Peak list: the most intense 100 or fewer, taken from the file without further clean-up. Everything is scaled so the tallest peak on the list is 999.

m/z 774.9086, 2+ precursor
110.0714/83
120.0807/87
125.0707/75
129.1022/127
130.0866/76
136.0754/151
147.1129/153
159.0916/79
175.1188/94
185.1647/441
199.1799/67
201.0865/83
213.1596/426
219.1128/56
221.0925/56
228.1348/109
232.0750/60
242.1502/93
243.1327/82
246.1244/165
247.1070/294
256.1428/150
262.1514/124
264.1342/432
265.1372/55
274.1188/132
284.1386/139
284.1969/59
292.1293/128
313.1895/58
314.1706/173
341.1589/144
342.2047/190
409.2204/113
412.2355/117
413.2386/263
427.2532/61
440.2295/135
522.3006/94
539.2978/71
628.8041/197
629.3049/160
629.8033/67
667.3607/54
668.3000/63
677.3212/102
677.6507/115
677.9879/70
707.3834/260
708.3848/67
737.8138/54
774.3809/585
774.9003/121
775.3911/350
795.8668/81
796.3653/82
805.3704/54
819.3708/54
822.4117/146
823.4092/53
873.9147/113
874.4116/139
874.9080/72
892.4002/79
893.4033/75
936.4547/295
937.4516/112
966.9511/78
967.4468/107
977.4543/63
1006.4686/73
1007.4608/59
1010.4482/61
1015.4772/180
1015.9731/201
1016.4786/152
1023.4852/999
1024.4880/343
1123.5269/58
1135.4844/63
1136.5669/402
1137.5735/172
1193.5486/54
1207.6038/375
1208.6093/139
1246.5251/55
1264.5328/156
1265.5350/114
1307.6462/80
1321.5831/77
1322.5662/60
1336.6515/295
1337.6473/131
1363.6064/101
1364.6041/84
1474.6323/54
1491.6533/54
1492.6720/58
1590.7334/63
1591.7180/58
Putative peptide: VLEALSNDGQLFSR [high]
PTMs: none
Elemental formula: C67H109N19O23
Monoisotopic mass: 1547.7944 Da
Precursor error: +5.3 ppm
Precursor neutral mass: 1547.803 Da
Interpreted peaks: 120.0807 imm. F; 175.1188 y1; 185.1647 a2; 201.0865 internal EA; 213.1596 b2; 242.1502 internal QL; 243.1327 internal LE; 262.1514 y2; 314.1706 internal LEA; 342.2047 b3; 409.2204 y3; 413.2386 b4; 427.2532 internal LEAL; 522.3006 y4; 707.3834 y6; 708.3848 y6 iso1; 774.9003 prec++; 822.4117 y7; 823.4092 y7 iso1; 936.4547 y8; 937.4516 y8 iso1; 1006.4686 y9-NH3; 1023.4852 y9; 1024.4880 y9 iso1; 1136.5669 y10; 1137.5735 y10 iso1; 1207.6038 y11; 1208.6093 y11 iso1; 1336.6515 y12; 1337.6473 y12 iso1
Apparently also in the isolation window: QYPWGVVQVENESHC[Carbamidomethyl]DFVK (3+, m/z 774.36): 147.1129 y1; 292.1293 b2; 805.3704 y6; 892.4002 y7; 1135.4844 y9; 1264.5328 y10; 1491.6533 y12

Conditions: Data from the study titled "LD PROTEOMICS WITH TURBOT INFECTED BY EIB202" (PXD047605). Derived from Scophthalmus maximus. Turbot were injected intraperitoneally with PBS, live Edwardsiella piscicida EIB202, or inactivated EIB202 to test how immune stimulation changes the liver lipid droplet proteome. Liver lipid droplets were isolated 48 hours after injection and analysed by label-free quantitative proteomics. Proteolysis was carried out with trypsin. Peptides were fragmented with HCD and the spectra were recorded on Q Exactive HF.